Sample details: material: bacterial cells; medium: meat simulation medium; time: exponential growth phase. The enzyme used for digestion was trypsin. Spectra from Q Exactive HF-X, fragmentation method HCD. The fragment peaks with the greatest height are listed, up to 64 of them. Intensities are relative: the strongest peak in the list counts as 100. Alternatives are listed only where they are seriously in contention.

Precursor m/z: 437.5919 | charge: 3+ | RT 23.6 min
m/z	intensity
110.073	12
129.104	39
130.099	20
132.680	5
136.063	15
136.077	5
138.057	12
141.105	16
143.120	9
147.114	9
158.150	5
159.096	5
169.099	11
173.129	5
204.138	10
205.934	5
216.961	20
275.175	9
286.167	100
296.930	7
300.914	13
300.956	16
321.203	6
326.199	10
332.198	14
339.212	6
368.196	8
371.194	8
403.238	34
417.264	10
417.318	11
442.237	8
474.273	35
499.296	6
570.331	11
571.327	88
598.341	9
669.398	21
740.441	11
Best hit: VAKPTTAAPAAGAGK
Estimated probability: 99%
Calculated mass: 1309.7354 Da | Precursor error: +14.1 ppm | Backbone bonds with an ion: 8 of 14 | Protein: Translation initiation factor IF-2 (infB, A0A9Q3SXT9) | Residues: 175-189 | Species: Leuconostoc gasicomitatum
Peak annotations: y1 147.11 | y2 204.14 | y3 275.18 | y4 332.20 | y5 403.24 | y6 474.27 | y7 571.33 | y7++ 286.17 | b7 669.40 | b8 740.44 | y1-H2O 129.10 | b3-H2O++ 141.11 | b7-H2O++ 326.20 | a2 143.12 | int AP 169.10 | int PAAGA 368.20 | int PTTAA 442.24